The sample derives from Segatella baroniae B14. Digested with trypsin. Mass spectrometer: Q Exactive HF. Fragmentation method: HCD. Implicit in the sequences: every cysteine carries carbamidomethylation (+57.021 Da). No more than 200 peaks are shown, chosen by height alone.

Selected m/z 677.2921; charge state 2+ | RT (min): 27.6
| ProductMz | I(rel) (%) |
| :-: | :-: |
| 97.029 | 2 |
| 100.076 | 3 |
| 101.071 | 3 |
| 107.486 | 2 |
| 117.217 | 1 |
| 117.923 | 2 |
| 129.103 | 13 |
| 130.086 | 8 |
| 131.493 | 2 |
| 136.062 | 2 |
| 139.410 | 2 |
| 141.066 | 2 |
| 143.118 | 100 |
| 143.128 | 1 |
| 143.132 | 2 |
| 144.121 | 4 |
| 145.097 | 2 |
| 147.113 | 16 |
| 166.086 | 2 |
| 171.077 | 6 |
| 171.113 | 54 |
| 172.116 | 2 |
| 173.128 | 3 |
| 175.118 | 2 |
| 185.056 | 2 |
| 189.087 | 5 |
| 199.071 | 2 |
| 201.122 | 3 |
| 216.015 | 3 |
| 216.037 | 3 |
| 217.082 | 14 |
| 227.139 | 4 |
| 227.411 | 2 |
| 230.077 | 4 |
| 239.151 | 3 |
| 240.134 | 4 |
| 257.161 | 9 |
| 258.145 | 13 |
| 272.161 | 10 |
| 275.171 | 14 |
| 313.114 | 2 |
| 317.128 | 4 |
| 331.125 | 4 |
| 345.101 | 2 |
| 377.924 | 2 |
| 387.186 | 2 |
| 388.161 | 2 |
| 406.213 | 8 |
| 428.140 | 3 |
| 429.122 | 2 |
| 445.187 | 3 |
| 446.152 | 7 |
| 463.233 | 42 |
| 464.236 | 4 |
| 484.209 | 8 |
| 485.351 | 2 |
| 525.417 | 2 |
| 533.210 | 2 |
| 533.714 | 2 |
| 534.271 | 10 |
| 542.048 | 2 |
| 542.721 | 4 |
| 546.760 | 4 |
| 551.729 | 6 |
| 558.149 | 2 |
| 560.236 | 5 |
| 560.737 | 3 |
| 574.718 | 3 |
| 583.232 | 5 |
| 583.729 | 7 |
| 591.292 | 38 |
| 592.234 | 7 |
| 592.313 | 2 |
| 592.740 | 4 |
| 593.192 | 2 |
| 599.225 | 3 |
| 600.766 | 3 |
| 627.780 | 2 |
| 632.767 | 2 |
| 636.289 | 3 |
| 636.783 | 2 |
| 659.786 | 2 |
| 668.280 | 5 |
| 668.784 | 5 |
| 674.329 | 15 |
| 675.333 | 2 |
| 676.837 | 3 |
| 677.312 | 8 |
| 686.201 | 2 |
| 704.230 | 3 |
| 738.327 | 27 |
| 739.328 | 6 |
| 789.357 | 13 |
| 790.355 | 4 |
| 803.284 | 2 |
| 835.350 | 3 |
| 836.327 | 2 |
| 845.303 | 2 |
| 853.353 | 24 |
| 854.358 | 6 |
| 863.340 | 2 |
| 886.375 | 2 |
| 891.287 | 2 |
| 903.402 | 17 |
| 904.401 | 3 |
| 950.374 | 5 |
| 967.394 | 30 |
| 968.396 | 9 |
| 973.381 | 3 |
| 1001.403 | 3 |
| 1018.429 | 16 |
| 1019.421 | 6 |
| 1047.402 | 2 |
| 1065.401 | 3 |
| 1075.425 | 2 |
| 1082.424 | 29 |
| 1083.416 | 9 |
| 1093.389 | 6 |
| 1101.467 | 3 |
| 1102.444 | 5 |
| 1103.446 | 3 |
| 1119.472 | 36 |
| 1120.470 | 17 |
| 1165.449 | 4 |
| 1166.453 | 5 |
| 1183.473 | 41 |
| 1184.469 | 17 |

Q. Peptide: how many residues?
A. The peptide is 13 residues long.

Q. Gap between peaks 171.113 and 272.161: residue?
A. The gap amounts to 101.048; the matching residue is threonine (T) at residue mass 101.048.

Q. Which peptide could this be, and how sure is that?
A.
#1 AVTDNDM(ox)GAGMQK (near certain, 99%)

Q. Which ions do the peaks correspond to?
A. imm Q at 101.071, y1-H2O at 129.103, y1-NH3 at 130.086, a2 at 143.118, a2 M+1 at 144.121, y1 at 147.113, b2 at 171.113, b2 M+1 at 172.116, int(VT-CO) at 173.128, int(TD-CO) at 189.087, int(TD-H2O) at 199.071, int(VT) at 201.122, int(TD) at 217.082, int(DN) at 230.077, y2-H2O at 257.161, y2-NH3 at 258.145, b3 at 272.161, y2 at 275.171, int(TDN-H2O) at 313.114, int(GMQ) at 317.128, int(TDN) at 331.125, int(DND) at 345.101, b4 at 387.186, y3 at 406.213, int(TDND) at 446.152, y4 at 463.233, y4 M+1 at 464.236, y5 at 534.271, y11-CH4SO^2+ at 560.236, y11-CH4SO^2+ M+1 at 560.737, y11-H2O^2+ at 583.232, y11-NH3^2+ at 583.729, y6 at 591.292, y11^2+ at 592.234, y11^2+ M+1 at 592.740, b6-NH3 at 599.225, y12-H2O^2+ at 632.767, precursor-H2O^2+ at 668.280, precursor-H2O^2+ M+1 at 668.784, y7-CH4SO at 674.329, y7-CH4SO M+1 at 675.333, y7 at 738.327, y7 M+1 at 739.328, y8-CH4SO at 789.357, y8-CH4SO M+1 at 790.355, b8-NH3 at 803.284, y8-H2O at 835.350, y8-NH3 at 836.327, y8 at 853.353, y8 M+1 at 854.358, y9-CH4SO at 903.402, y9-CH4SO M+1 at 904.401, y9-NH3 at 950.374, y9 at 967.394, y9 M+1 at 968.396, y10-CH4SO at 1018.429, y10-NH3 at 1065.401, y10 at 1082.424, y11-CH4SO at 1119.472, y11-CH4SO M+1 at 1120.470, y11-NH3 at 1166.453, y11 at 1183.473, y11 M+1 at 1184.469

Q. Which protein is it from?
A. Beta-galactosidase (PBR_1723, D8DW02), residues 821 to 833.